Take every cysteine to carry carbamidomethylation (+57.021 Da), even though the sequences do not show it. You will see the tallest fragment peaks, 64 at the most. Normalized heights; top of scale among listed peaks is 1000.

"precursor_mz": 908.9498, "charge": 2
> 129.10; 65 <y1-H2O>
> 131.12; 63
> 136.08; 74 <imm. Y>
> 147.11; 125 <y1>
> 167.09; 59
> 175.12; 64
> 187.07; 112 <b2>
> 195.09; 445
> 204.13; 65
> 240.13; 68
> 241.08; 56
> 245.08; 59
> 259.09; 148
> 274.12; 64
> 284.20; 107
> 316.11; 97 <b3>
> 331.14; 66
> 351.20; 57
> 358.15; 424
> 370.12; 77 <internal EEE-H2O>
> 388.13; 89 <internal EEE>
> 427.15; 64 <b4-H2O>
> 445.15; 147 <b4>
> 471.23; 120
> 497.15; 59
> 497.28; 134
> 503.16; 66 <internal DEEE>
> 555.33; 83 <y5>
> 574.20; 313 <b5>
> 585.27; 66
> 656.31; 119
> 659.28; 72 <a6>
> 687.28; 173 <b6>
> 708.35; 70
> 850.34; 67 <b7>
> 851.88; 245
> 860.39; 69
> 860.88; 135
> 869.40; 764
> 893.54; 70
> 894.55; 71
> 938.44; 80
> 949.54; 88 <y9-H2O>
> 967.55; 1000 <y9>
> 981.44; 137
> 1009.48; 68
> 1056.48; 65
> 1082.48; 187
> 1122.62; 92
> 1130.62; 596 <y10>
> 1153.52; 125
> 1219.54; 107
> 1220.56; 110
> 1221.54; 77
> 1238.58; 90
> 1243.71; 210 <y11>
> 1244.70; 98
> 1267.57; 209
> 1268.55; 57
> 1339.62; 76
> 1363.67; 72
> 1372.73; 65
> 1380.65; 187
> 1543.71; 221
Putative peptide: ADEEEIYPTTLGHTIK
Certainty: 0.99
Runners-up: -
Mods: none
Formula: C80H125N19O29
Theoretical neutral mass: 1815.8891 Da
Error: -2.2 ppm
Explained intensity: 38%
Bond coverage: 8 of 15
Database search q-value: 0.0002

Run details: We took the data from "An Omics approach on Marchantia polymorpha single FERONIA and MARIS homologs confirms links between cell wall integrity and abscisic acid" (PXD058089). Sample species: Marchantia polymorpha. The sample: run type: fraction series; material: thallus with rhizoids; pooled conditions: Tak-1, Tak-2, Mpfer-1, Mpmri-1; extract: strong cation exchange fractionation; fraction: SCX fraction 6. The proteins had been digested by trypsin. Note that the data were acquired on Q Exactive Plus with HCD fragmentation.